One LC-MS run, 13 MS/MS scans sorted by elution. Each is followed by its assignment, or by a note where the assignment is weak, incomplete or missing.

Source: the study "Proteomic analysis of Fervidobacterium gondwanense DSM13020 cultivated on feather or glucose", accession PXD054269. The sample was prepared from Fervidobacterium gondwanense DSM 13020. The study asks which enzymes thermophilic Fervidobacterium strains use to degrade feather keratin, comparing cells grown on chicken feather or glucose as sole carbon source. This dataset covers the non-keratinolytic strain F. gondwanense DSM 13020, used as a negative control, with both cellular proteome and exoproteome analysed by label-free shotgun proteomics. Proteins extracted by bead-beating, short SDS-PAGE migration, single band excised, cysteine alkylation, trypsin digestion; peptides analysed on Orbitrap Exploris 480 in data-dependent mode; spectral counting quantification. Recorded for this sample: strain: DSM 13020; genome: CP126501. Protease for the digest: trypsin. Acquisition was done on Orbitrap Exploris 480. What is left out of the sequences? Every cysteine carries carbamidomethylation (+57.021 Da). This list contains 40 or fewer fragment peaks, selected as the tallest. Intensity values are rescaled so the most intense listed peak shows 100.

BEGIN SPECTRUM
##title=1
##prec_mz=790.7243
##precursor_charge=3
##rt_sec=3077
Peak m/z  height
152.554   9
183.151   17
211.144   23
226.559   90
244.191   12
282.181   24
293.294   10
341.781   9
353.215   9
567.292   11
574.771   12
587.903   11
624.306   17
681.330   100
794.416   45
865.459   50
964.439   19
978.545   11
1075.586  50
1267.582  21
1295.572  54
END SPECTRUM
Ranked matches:
1. IYREETGDTTEPLAIGGGTYAR, probability 0.90
Peak labels:
* 183.151 = int PL-CO
* 211.144 = int PL
* 282.181 = int PLA
* 567.292 = y5
* 574.771 = b10-H2O++
* 624.306 = y6
* 681.330 = y7
* 794.416 = y8
* 865.459 = y9
* 964.439 = b8
* 978.545 = y10
* 1075.586 = y11
* 1267.582 = a11
* 1295.572 = b11

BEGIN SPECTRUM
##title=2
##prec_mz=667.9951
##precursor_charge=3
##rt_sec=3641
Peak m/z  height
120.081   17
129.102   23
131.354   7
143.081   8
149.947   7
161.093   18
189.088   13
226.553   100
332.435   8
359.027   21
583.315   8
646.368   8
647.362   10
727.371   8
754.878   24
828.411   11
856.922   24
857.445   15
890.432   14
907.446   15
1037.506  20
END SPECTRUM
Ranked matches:
1. TSTGFGTGGAKFEDVQLMR, probability 0.90
Peak labels:
* 120.081 = immonium F
* 161.093 = a2
* 189.088 = b2
* 646.368 = y5
* 754.878 = y14++
* 828.411 = y15++
* 856.922 = y16++
* 890.432 = y7
* 907.446 = y17++
* 1037.506 = y8

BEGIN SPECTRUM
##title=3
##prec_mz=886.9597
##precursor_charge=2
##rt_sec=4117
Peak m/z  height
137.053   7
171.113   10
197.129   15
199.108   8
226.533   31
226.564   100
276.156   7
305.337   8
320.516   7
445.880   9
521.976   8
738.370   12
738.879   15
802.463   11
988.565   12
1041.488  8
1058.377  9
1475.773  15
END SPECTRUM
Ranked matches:
1. VPTPDGSMSVLSVQVEK, probability 0.90
Peak labels:
* 197.129 = b2
* 276.156 = y2
* 738.370 = y14++
* 802.463 = y7
* 988.565 = y9

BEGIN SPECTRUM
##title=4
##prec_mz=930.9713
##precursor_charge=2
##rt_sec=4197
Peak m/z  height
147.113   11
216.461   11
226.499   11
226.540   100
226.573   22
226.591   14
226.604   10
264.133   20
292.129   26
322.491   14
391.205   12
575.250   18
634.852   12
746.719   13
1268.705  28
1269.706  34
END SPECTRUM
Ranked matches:
1. QYVSDPDNNLDQIVLK, probability 0.90
Peak labels:
* 147.113 = y1
* 264.133 = a2
* 292.129 = b2
* 391.205 = b3
* 575.250 = b5-H2O
* 634.852 = y11++
* 1268.705 = y11
* 1269.706 = y11 isotope

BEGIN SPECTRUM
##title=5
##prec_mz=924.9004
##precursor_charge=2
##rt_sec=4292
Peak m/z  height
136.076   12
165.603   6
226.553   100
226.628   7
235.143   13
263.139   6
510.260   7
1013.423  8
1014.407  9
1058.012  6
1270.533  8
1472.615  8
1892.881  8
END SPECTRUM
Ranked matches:
1. VYNSDGSISDWDSEFK, probability 0.90
Peak labels:
* 136.076 = immonium Y
* 235.143 = a2
* 263.139 = b2
* 510.260 = y4
* 1013.423 = y8
* 1472.615 = y13

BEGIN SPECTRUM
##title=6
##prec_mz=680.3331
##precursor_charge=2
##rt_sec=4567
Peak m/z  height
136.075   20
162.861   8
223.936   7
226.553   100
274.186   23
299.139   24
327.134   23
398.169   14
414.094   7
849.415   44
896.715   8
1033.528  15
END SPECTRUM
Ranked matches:
1. YYALPFDTDVR, probability 0.90
Peak labels:
* 136.075 = immonium Y
* 274.186 = y2
* 299.139 = a2
* 327.134 = b2
* 398.169 = b3
* 849.415 = y7
* 1033.528 = y9

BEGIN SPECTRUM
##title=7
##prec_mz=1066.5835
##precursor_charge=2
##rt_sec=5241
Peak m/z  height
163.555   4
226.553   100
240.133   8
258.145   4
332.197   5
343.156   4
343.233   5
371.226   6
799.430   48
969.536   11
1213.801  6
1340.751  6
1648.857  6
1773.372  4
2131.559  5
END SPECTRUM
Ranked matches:
1. VSAILGTYSSALGIPGAEIANK, probability 0.90
Peak labels:
* 240.133 = b3-H2O
* 258.145 = b3
* 332.197 = y3
* 343.233 = a4
* 371.226 = b4
* 799.430 = y8
* 969.536 = y10
* 1648.857 = y17

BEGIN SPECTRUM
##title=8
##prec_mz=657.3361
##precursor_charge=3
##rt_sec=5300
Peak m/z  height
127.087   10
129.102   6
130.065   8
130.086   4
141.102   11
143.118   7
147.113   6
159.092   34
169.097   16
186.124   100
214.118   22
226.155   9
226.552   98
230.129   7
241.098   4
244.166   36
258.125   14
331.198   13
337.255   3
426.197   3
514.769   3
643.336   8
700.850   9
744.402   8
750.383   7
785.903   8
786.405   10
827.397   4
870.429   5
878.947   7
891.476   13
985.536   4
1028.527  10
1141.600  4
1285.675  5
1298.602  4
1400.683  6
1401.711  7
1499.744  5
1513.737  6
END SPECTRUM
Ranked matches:
1. NVWAVDGSLHFWNLSPK, probability 0.99
Peak labels:
* 129.102 = y1-H2O
* 130.086 = y1-NH3
* 147.113 = y1
* 159.092 = immonium W
* 186.124 = a2
* 214.118 = b2
* 226.155 = y2-H2O
* 230.129 = int WA-CO
* 244.166 = y2
* 258.125 = int WA
* 331.198 = y3
* 514.769 = y8++
* 643.336 = y11++
* 700.850 = y12++
* 744.402 = y6
* 750.383 = y13++
* 785.903 = y14++
* 786.405 = y14++ isotope
* 870.429 = y15-NH3++
* 878.947 = y15++
* 891.476 = y7
* 1028.527 = y8
* 1141.600 = y9
* 1285.675 = y11
* 1400.683 = y12
* 1499.744 = y13

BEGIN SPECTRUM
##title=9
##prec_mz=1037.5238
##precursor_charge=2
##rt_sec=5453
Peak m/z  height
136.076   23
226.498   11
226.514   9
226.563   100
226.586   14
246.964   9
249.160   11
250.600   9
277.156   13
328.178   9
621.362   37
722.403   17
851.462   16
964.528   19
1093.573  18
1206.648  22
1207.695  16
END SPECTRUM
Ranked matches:
1. YLSENNFLEIETPYLTK, probability 0.90
Peak labels:
* 136.076 = immonium Y
* 249.160 = a2
* 277.156 = b2
* 621.362 = y5
* 722.403 = y6
* 851.462 = y7
* 964.528 = y8
* 1093.573 = y9
* 1206.648 = y10

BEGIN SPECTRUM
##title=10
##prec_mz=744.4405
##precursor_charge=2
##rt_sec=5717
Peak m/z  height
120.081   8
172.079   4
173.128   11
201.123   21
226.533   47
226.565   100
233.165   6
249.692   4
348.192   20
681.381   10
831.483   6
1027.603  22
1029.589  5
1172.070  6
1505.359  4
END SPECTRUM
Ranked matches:
1. TVFIPVELELVTK, probability 0.90
Peak labels:
* 120.081 = immonium F
* 173.128 = a2
* 201.123 = b2
* 348.192 = b3
* 681.381 = int PVELEL
* 831.483 = y7
* 1027.603 = y9

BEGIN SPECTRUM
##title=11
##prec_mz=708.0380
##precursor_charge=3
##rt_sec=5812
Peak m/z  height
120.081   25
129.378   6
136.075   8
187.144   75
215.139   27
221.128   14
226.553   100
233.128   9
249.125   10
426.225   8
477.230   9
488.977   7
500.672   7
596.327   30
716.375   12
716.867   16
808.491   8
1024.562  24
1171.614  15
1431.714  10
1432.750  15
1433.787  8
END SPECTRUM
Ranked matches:
1. TLFTIDPYFSEVIGINHR, probability 0.90
Peak labels:
* 120.081 = immonium F
* 136.075 = immonium Y
* 187.144 = a2
* 215.139 = b2
* 221.128 = int FT-CO
* 249.125 = int FT
* 426.225 = y3
* 596.327 = y5
* 716.375 = y12++
* 808.491 = y7
* 1024.562 = y9
* 1171.614 = y10
* 1431.714 = y12

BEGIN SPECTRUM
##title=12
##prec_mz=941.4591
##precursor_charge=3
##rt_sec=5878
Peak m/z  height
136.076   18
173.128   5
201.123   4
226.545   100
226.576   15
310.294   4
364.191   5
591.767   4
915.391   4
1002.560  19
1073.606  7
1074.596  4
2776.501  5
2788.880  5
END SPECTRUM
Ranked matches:
1. SLYYAIGVDVDQDYM[Oxidation]APGVVLTSAMK, probability 0.60
2. something unlisted, probability 0.40
Peak labels:
* 136.076 = immonium Y
* 173.128 = a2
* 201.123 = b2
* 364.191 = b3
* 1002.560 = y10
* 1073.606 = y11

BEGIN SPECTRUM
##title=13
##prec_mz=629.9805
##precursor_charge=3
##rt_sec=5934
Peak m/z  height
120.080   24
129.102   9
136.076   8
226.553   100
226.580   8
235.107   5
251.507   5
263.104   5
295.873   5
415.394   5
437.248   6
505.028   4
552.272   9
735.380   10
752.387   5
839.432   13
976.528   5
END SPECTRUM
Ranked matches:
1. FDPWKDLFSSIDVYR, probability 0.90
Peak labels:
* 120.080 = immonium F
* 136.076 = immonium Y
* 235.107 = a2
* 263.104 = b2
* 437.248 = y3
* 552.272 = y4
* 735.380 = y6-NH3
* 752.387 = y6
* 839.432 = y7